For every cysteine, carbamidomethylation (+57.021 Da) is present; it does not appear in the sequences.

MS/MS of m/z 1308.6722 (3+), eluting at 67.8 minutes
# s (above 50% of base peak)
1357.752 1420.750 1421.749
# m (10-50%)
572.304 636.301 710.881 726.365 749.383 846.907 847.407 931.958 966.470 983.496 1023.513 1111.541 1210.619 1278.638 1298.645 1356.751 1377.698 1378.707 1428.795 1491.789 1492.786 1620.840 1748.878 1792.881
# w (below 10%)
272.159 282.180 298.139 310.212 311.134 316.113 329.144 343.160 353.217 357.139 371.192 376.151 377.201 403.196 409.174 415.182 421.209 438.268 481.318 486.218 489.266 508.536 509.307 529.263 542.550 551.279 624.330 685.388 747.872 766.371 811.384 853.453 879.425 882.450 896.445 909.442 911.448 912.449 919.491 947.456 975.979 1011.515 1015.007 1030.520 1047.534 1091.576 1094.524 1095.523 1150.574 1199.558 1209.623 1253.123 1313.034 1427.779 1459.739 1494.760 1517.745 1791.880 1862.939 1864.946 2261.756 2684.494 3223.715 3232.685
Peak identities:
mz,ion
489.266,y4
636.301,y5 +M[Oxidation]
749.383,y6 +L
912.449,y7 +Y
983.496,y8 +A
1111.541,y9 +Q
1210.619,y10 +V
1420.750,y12 +PL
710.881,y12(2+)
1491.789,y13 +A
1748.878,y15 +EQ
421.209,b4
1150.574,b11
1278.638,b12 +Q
1377.698,b13 +V
811.384,b15(2+) +DE
846.907,b16(2+) +A
1791.880,b17 +V
896.445,b17(2+)
1862.939,b18 +A
931.958,b18(2+)
572.304,y5-CH4SO
685.388,y6-CH4SO
919.491,y8-CH4SO
966.470,y8-NH3
1094.524,y9-NH3
1356.751,y12-CH4SO
1427.779,y13-CH4SO
1378.707,y25-H2O(2+)
403.196,b4-H2O
1023.513,b20-NH3(2+)
272.159,int. ASL
282.180,int. APL
310.212,int. PLV
311.134,int. EQA-H2O
316.113,int. DEA
329.144,int. EQA
343.160,int. QVD
371.192,int. IEQ
376.151,int. LM[Oxidation]D
415.182,int. VDEA
438.268,int. PLVQ
509.307,int. PLVQA
847.407,b16(2+)+i
1095.523,y9-NH3+i
1357.752,y12-CH4SO+i
1421.749,y12+i
1492.786,y13+i
Best hit: LGYSLNSTDKAQVDEAVASLIEQAPLVQAYLM[Oxidation]DQVK
Match probability: 0.98
Formula: C172H279N43O59S
Calculated monoisotopic mass: 3922.9874 Da
Error: +1.9 ppm
Explained intensity: 74%
Protein: Extracellular solute-binding protein family 1 (Cthe_0747, A3DDF3)
Organism: Acetivibrio thermocellus
Observed mass: 3922.995 Da
Residues whose order the peaks leave open: L1-S4, L5-A11, D14-E15, S19-I21, E22-Q23, P25-L26, D33-K36

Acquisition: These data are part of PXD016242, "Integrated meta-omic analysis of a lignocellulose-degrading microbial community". Protease used: trypsin. Recorded with HCD fragmentation (instrument: Q Exactive).